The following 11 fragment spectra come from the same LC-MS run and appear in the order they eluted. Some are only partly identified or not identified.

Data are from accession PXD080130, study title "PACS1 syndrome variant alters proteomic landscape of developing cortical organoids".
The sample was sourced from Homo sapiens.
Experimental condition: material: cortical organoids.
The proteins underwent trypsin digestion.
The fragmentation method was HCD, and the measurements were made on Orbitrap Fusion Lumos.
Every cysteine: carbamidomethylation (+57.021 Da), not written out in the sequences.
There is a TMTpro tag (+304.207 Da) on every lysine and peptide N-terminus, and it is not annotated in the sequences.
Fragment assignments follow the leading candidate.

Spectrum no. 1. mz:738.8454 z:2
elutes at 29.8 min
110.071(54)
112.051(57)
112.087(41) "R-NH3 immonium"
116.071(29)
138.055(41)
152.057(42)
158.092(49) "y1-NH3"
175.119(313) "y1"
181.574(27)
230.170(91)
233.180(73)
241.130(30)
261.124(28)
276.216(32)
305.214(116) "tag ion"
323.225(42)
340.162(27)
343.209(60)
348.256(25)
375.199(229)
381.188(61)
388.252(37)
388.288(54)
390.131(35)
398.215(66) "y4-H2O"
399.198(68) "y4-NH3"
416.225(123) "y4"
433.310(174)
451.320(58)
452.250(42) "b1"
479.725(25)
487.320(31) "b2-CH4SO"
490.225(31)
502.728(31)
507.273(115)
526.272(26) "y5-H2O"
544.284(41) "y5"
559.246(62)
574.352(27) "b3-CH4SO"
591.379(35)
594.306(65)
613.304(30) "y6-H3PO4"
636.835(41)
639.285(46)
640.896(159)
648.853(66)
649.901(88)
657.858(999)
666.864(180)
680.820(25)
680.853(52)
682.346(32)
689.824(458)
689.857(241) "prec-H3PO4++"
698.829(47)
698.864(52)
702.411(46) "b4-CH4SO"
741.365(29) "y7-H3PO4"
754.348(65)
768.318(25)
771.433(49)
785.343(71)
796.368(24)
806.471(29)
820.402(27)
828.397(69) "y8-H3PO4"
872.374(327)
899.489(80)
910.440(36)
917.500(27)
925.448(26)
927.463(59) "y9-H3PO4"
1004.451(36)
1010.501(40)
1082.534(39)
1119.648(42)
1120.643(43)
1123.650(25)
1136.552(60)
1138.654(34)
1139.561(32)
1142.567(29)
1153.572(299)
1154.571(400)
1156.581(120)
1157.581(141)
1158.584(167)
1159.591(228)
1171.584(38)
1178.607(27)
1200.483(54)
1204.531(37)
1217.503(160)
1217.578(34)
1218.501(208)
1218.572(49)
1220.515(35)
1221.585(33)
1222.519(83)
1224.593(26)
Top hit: M(ox)VSQS(ph)QPGSR
Assignment confidence: 85%
Other possibilities: M(ox)VS(ph)QSQPGSR, 5%
Same sequence; the site is what is uncertain.
Calculated monoisotopic mass: 1475.6764 Da
Error: -0.1 ppm
Matched intensity: 16%

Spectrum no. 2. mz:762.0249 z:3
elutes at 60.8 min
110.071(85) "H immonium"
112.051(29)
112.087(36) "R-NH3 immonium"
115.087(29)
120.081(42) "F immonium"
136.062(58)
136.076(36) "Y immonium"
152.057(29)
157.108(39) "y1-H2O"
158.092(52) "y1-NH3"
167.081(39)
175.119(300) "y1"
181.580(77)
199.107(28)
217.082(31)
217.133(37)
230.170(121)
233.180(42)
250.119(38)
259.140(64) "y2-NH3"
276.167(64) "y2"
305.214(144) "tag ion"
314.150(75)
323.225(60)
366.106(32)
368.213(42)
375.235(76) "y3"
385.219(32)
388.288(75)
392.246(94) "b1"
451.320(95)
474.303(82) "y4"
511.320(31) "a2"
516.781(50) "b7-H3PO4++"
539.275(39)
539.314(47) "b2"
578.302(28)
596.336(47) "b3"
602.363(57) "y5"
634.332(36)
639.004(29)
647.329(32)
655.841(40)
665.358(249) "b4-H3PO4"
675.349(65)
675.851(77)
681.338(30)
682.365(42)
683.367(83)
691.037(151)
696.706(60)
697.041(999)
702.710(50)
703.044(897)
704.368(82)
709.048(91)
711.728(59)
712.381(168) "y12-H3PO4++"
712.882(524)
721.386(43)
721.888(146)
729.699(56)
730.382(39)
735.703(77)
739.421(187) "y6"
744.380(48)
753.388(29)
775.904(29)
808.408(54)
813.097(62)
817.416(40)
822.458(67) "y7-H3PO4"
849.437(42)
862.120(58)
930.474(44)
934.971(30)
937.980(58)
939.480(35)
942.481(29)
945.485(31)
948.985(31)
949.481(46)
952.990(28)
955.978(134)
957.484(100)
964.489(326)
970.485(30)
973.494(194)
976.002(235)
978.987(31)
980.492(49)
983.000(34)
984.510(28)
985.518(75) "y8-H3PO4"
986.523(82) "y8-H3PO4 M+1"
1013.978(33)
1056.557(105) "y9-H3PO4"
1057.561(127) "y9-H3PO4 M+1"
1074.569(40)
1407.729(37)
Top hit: SFGS(ph)PNRAYT(ph)HQVVTR
Assignment confidence: 99%
Calculated monoisotopic mass: 2283.0523 Da
Error: +0.2 ppm
Matched intensity: 26%

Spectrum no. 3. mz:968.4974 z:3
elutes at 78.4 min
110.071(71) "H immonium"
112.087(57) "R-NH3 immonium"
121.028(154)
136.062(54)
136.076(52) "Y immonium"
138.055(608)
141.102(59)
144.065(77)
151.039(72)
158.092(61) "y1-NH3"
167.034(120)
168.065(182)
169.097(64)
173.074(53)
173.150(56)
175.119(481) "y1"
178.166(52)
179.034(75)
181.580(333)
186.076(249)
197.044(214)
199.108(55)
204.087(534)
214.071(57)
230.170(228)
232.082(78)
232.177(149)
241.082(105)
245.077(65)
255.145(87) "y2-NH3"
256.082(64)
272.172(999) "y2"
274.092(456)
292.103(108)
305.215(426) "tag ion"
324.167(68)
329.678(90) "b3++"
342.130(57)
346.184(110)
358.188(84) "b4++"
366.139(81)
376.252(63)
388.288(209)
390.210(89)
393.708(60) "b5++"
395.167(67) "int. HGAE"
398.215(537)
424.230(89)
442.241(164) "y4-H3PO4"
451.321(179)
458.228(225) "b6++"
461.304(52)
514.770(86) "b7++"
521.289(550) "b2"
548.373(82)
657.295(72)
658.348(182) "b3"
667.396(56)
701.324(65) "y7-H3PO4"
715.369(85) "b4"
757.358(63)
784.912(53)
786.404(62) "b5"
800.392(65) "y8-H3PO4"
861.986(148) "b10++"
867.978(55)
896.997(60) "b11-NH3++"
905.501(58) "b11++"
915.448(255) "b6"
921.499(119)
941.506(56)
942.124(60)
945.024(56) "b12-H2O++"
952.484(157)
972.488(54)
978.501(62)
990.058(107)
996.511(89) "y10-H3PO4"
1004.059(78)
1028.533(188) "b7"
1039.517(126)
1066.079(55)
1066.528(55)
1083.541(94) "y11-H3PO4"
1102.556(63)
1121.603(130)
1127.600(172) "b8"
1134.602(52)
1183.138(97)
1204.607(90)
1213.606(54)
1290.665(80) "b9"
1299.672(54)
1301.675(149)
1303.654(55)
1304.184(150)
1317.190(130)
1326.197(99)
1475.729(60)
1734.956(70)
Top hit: TDHGAEIVYKSPVVSGDTS(ph)PR
Assignment confidence: 95%
Calculated monoisotopic mass: 2902.4723 Da
Error: -0.7 ppm
Matched intensity: 38%

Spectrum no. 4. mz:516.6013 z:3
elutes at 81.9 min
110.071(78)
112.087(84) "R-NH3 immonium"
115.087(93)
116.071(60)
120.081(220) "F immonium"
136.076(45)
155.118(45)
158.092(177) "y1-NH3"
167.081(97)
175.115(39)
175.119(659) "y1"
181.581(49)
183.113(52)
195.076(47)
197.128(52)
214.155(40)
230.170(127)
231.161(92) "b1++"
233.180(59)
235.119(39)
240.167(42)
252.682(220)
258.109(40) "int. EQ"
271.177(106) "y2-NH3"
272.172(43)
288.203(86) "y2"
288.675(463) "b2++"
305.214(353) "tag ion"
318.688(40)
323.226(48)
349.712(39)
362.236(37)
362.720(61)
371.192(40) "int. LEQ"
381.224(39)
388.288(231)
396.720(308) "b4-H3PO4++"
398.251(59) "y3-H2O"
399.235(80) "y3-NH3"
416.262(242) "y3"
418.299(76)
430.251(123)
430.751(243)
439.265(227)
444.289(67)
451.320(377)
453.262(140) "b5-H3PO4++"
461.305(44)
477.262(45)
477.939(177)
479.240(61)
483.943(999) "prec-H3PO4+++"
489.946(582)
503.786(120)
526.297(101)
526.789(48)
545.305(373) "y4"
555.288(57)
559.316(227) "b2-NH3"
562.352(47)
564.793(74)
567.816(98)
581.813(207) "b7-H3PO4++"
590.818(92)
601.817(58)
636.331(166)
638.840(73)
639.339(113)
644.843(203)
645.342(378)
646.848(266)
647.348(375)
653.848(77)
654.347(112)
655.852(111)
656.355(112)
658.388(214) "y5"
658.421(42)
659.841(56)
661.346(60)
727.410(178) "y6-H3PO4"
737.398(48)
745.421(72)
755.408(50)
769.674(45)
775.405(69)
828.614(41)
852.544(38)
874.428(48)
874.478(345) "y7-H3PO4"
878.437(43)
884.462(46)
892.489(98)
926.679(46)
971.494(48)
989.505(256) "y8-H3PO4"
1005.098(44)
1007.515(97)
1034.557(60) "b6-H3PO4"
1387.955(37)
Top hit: RDFS(ph)LEQLR
Assignment confidence: 99%
Calculated monoisotopic mass: 1546.7829 Da
Error: -0.6 ppm
Matched intensity: 45%

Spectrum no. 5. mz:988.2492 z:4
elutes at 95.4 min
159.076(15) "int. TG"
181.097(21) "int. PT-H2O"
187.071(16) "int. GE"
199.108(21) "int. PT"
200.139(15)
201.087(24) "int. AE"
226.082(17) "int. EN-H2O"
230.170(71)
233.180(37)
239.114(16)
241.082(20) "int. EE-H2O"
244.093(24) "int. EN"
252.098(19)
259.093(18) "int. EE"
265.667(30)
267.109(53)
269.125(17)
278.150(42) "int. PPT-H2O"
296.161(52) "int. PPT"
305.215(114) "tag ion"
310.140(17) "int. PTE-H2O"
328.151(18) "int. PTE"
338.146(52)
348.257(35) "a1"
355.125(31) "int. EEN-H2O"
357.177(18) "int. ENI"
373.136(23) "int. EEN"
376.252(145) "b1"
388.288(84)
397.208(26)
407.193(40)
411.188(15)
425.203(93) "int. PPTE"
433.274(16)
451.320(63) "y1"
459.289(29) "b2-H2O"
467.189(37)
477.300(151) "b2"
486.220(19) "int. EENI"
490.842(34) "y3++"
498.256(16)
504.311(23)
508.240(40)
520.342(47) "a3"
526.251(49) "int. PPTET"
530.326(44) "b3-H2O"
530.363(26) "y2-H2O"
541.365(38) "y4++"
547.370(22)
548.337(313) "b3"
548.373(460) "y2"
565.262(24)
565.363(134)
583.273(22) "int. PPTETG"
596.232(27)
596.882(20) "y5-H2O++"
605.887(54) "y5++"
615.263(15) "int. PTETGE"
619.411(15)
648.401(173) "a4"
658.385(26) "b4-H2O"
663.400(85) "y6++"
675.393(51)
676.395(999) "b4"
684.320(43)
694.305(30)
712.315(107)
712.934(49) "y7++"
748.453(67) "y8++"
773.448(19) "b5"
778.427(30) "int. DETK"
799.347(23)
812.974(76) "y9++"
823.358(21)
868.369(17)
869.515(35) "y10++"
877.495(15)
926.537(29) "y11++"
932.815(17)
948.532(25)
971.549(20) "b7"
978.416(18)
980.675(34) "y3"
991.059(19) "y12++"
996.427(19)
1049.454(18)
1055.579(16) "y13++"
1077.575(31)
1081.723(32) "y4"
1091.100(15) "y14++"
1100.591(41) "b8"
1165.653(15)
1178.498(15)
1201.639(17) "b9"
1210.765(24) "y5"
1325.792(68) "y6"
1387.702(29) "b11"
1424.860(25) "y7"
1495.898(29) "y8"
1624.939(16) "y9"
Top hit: ATAQPPTETGESS(ph)QAEENIEAVDETKPK
Assignment confidence: 50%
Other possibilities: ATAQPPTETGES(ph)SQAEENIEAVDETKPK, 50%
Same sequence; the site is what is uncertain.

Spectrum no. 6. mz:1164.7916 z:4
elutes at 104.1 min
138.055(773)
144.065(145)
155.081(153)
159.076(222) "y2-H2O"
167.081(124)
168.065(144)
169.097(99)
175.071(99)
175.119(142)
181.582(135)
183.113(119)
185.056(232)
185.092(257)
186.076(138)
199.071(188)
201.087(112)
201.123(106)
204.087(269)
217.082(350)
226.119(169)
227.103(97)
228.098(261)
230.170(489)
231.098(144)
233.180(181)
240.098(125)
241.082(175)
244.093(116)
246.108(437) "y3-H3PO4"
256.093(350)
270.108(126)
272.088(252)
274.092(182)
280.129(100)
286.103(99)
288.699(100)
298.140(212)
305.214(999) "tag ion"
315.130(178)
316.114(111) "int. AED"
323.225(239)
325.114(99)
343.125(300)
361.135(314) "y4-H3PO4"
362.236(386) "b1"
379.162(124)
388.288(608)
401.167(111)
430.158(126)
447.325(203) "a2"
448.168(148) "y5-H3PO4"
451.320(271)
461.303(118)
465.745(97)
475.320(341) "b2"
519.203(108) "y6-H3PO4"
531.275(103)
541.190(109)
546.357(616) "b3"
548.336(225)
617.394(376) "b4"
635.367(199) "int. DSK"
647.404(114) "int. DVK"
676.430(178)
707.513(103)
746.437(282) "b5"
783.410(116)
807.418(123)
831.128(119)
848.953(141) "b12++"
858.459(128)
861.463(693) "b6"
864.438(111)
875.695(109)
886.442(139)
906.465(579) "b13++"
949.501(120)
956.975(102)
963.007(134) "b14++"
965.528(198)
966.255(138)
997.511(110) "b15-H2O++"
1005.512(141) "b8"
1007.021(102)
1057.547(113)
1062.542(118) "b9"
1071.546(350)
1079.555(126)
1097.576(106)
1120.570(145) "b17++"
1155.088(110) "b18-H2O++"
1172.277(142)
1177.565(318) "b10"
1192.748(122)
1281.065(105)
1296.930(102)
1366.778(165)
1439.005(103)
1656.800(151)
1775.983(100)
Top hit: GLAAEDSGGDSKDLSEVSETTESTDVKDSSEASDS(ph)AS
Assignment confidence: 30%
Other possibilities: GLAAEDSGGDSKDLS(ph)EVSETTESTDVKDSSEASDSAS, 15%; GLAAEDSGGDSKDLSEVS(ph)ETTESTDVKDSSEASDSAS, 10%; GLAAEDSGGDSKDLSEVSETTESTDVKDSSEASDSAS(ph), 10%
Same sequence; the site is what is uncertain.

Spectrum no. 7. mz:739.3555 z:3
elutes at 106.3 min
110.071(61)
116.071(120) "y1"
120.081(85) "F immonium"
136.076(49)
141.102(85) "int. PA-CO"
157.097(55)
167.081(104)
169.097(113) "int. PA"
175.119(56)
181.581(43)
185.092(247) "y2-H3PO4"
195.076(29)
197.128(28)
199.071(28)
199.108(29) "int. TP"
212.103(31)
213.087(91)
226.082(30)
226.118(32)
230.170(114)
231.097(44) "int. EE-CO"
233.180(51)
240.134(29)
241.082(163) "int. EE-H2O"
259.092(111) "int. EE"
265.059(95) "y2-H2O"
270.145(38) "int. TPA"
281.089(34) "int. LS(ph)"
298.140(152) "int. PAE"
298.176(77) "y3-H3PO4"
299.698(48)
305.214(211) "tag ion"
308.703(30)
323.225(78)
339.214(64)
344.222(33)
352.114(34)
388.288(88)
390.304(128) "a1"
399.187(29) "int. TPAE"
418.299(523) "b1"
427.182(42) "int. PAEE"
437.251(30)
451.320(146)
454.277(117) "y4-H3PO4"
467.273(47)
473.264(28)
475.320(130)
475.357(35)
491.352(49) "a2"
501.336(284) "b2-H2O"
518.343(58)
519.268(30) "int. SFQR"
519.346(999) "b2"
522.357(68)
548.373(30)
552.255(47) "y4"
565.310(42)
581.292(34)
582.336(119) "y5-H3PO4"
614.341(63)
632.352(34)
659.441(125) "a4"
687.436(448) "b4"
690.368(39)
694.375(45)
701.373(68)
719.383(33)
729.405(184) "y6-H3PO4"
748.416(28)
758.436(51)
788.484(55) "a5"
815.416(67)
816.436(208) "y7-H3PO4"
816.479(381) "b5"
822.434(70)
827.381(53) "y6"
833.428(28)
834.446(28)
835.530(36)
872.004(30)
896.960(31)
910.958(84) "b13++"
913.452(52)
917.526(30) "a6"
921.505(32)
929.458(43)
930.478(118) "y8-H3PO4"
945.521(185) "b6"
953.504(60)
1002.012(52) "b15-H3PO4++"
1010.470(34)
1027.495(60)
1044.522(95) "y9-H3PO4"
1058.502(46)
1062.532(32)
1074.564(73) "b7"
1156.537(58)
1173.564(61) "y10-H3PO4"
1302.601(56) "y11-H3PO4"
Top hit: LTPAEEENNSFQRLS(ph)P
Assignment confidence: 99%
Calculated monoisotopic mass: 2215.0483 Da
Error: -1.6 ppm
Matched intensity: 68%

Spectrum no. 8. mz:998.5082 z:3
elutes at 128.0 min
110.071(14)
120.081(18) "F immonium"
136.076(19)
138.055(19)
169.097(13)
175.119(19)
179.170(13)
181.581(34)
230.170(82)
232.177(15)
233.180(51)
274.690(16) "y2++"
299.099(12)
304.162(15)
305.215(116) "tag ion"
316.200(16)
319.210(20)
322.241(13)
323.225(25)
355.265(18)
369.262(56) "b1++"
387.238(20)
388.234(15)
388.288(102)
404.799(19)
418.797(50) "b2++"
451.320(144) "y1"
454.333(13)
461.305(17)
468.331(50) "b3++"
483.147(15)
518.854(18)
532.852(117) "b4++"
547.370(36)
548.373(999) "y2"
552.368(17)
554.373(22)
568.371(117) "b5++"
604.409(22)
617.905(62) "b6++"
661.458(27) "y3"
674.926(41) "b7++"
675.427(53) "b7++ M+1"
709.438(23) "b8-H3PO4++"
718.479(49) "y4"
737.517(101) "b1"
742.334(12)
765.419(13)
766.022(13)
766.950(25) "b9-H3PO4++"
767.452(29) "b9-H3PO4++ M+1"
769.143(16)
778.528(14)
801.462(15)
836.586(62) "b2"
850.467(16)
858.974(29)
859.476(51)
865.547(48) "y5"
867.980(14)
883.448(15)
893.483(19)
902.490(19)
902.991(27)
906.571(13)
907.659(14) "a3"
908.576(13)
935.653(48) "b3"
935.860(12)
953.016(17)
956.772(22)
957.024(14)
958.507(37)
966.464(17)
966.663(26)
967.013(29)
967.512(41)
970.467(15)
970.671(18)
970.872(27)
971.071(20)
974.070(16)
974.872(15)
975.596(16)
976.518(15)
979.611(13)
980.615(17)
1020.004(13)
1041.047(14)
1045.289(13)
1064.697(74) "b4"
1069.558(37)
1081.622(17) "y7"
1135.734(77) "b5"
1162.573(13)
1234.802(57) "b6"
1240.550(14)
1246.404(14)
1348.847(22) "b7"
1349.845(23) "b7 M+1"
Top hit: KVVEAVNS(ph)DS(ph)DSEFGIPK
Assignment confidence: 65%
Other possibilities: KVVEAVNS(ph)DSDS(ph)EFGIPK, 30%
Same sequence; the site is what is uncertain.

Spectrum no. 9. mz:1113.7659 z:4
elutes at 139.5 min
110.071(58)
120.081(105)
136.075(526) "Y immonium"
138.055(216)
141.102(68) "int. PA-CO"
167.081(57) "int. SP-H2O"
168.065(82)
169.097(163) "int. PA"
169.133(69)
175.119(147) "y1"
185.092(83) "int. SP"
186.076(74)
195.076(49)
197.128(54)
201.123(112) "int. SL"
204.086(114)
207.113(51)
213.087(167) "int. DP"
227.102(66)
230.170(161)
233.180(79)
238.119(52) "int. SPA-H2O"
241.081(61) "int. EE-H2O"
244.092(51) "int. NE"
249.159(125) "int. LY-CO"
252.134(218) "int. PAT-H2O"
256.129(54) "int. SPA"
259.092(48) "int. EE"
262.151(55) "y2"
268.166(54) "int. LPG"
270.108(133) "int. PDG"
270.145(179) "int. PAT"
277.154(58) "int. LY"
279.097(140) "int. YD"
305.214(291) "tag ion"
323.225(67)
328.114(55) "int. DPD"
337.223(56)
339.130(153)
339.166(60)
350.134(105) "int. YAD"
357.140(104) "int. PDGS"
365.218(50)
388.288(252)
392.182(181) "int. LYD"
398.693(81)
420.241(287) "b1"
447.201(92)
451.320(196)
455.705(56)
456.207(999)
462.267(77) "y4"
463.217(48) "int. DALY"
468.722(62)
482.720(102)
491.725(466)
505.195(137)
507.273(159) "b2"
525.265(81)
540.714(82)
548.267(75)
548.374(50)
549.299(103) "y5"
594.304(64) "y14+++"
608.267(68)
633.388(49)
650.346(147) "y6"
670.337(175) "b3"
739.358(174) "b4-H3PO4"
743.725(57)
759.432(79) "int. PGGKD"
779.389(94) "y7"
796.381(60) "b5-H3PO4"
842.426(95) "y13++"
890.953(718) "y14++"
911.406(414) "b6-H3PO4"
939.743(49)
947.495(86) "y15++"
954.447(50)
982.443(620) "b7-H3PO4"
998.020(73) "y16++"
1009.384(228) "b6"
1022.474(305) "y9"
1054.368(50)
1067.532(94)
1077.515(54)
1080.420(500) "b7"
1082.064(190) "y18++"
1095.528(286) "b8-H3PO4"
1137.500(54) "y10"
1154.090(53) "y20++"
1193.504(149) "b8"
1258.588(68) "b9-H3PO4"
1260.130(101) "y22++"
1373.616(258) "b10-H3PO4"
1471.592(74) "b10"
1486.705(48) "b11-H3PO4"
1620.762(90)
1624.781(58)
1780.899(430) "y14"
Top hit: DSYS(ph)GDALYDLYADPDGSPATLPGGKDNEETSSLSR
Assignment confidence: 99%
Calculated monoisotopic mass: 4451.0463 Da
Error: -2.6 ppm
Matched intensity: 66%

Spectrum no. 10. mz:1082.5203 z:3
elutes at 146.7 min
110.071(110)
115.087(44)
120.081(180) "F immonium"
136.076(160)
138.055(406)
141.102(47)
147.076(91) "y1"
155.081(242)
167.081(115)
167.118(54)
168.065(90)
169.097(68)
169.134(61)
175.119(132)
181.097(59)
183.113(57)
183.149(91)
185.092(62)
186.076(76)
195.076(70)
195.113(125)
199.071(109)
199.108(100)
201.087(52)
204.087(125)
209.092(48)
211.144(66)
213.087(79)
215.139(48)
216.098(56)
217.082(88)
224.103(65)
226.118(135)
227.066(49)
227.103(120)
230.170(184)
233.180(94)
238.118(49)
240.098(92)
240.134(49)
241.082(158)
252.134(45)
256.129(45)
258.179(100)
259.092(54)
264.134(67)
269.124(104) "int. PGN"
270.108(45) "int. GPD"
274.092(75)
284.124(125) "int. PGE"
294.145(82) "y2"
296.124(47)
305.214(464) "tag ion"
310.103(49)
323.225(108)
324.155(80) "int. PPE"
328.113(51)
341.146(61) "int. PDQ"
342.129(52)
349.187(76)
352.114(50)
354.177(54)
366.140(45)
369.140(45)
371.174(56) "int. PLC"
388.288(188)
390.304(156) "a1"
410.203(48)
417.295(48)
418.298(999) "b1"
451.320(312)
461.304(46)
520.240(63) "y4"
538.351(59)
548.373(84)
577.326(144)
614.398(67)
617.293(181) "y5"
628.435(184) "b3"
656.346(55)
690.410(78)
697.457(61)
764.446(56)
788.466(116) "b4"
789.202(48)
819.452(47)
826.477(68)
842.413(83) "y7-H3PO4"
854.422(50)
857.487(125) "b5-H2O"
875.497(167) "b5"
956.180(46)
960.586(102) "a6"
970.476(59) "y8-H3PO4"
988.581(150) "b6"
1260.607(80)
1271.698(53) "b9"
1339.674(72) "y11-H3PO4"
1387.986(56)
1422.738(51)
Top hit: LPLCSLPGEPGNGPDQQLQRS(ph)PPEFQ
Assignment confidence: 99%
Calculated monoisotopic mass: 3244.5549 Da
Error: -4.9 ppm
Matched intensity: 37%

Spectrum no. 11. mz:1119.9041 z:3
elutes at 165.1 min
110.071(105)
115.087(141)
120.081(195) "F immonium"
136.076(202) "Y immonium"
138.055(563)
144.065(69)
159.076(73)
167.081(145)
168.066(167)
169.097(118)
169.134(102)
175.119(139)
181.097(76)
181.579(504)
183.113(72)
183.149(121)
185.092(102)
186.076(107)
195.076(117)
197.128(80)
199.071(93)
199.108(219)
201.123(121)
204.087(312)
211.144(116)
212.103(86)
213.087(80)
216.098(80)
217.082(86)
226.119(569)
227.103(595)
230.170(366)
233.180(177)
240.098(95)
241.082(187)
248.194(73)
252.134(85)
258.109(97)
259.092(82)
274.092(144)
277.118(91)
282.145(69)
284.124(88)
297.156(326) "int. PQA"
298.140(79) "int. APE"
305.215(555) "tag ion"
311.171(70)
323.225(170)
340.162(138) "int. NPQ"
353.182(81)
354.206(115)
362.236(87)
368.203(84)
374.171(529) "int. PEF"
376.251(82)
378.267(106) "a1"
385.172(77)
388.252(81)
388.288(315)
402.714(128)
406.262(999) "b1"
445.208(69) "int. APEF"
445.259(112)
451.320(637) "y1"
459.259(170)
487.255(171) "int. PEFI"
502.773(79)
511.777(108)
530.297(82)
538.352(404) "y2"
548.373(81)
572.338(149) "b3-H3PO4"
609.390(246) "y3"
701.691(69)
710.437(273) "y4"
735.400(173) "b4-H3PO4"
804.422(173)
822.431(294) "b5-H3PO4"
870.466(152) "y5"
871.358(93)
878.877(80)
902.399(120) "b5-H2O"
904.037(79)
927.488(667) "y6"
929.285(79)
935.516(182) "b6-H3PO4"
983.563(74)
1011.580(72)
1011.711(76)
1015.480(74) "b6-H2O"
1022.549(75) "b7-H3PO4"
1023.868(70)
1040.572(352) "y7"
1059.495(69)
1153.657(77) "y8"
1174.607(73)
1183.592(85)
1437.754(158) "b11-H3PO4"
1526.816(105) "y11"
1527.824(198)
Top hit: TPS(ph)YSISSTLNPQAPEFILGCTASK
Assignment confidence: 95%
Calculated monoisotopic mass: 3356.6861 Da
Error: +1.3 ppm
Matched intensity: 43%